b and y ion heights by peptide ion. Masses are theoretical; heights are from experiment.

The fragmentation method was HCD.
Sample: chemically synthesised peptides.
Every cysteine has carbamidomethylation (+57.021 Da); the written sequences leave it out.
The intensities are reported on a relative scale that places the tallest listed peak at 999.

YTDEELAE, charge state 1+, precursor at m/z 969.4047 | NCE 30
148.0604 140 y1
219.0975 270 y2
265.1183 659 b2
380.1452 879 b3
509.1878 799 b4
638.2304 999 b5
705.2938 220 y6
751.3145 280 b6

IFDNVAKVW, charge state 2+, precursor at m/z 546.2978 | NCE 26
205.0972 460 y1
261.1598 480 b2
304.1656 190 y2
376.1867 170 b3
394.7187 10 b7++
432.2605 170 y3
444.2529 20 b8++
489.7558 150 y8++
490.2296 100 b4
503.2976 609 y4
589.2980 170 b5
602.3661 140 y5
660.3351 70 b6
716.4090 220 y6
788.4301 90 b7
831.4359 999 y7
887.4985 390 b8
978.5043 330 y8

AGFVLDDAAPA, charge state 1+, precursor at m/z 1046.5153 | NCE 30
187.1077 599 y2
258.1448 70 y3
276.1343 999 b3
375.2027 799 b4
488.2867 230 b5
603.3137 280 b6
672.3199 210 y7
718.3406 210 b7
789.3777 410 b8
860.4149 140 b9

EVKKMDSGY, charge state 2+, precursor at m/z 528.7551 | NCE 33
182.0812 999 y1
229.1183 60 b2
239.1026 619 y2
326.1347 140 y3
414.6996 220 y7++
438.2182 230 b8++
441.1616 40 y4
464.2339 330 y8++
572.2021 60 y5
700.2971 529 y6
731.3756 50 b6
828.3920 679 y7
875.4291 170 b8

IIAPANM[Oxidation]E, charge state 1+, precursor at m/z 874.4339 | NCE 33
227.1754 80 b2
295.0958 100 y2
298.2125 50 b3
409.1388 220 y3
466.3024 20 b5
480.1759 50 y4
577.2286 999 y5
648.2657 230 y6
727.3807 10 b7

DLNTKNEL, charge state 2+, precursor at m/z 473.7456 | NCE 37
132.1019 999 y1
229.1183 856 b2
343.1612 285 b3
375.1874 143 y3
444.2089 143 b4
503.2824 714 y4
604.3301 428 y5
686.3468 285 b6
718.3730 285 y6

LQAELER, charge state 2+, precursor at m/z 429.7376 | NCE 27
175.1190 70 y1
242.1499 290 b2
304.1616 50 y2
313.1870 30 b3
373.1956 30 y6++
417.2456 100 y3
546.2882 120 y4
617.3253 999 y5
745.3839 120 y6

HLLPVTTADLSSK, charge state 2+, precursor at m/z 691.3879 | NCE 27
147.1128 20 y1
234.1448 40 y2
251.1503 999 b2
321.1768 40 y3
364.2343 529 b3
434.2609 90 y4
509.7744 50 y10++
549.2878 30 y5
560.3555 20 b5
566.3164 30 y11++
620.3250 20 y6
721.3727 30 y7
822.4203 50 y8
921.4888 20 y9
948.5149 40 b9
1018.5415 739 y10
1061.5990 10 b10
1131.6256 420 y11
1148.6310 10 b11
1244.7096 60 y12

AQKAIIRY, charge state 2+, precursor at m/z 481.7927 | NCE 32
182.0812 80 y1
200.1030 240 b2
328.1979 20 b3
338.1823 70 y2
382.2449 160 y6++
399.2350 70 b4
446.2742 10 y7++
451.2664 160 y3
512.3191 20 b5
564.3504 330 y4
635.3875 999 y5
763.4825 839 y6
891.5411 10 y7

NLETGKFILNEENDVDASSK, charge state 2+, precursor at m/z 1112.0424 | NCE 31
147.1128 170 y1
228.1343 669 b2
234.1448 290 y2
321.1768 470 y3
357.1768 440 b3
392.2140 829 y4
458.2245 220 b4
507.2409 649 y5
515.2460 100 b5
606.3093 420 y6
643.3409 190 b6
721.3363 150 y7
790.4094 749 b7
835.3792 390 y8
883.4338 90 y16++
903.4935 729 b8
933.9576 490 y17++
964.4218 290 y9
998.4789 350 y18++
1016.5775 320 b9
1055.0210 230 y19++
1093.4644 360 y10
1130.6205 80 b10
1207.5073 749 y11
1320.5914 999 y12
1433.6754 470 y13
1580.7439 460 y14
1617.7755 60 b14
1831.8708 60 b16

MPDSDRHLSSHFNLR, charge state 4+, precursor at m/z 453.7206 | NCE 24
402.2459 20 y3
430.7223 10 y7++
490.2516 60 y12+++
528.5939 110 y13+++
549.3143 40 y4
560.9449 999 y14+++
734.8738 20 y12++
792.3873 40 y13++
860.4373 20 y7

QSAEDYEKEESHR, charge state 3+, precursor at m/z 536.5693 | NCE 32
175.1190 280 y1
200.1086 40 y3++
216.0979 60 b2
264.6299 10 y4++
287.1350 20 b3
312.1779 90 y2
329.1512 30 y5++
393.1987 390 y6++
399.2099 350 y3
457.7200 150 y7++
528.2525 529 y4
539.2516 689 y8++
596.7651 999 y9++
657.2951 839 y5
661.2864 639 y10++
696.8049 619 y11++
740.3210 330 y12++
785.3900 390 y6
823.3104 20 b7
914.4326 150 y7
1077.4960 40 y8
1192.5229 30 y9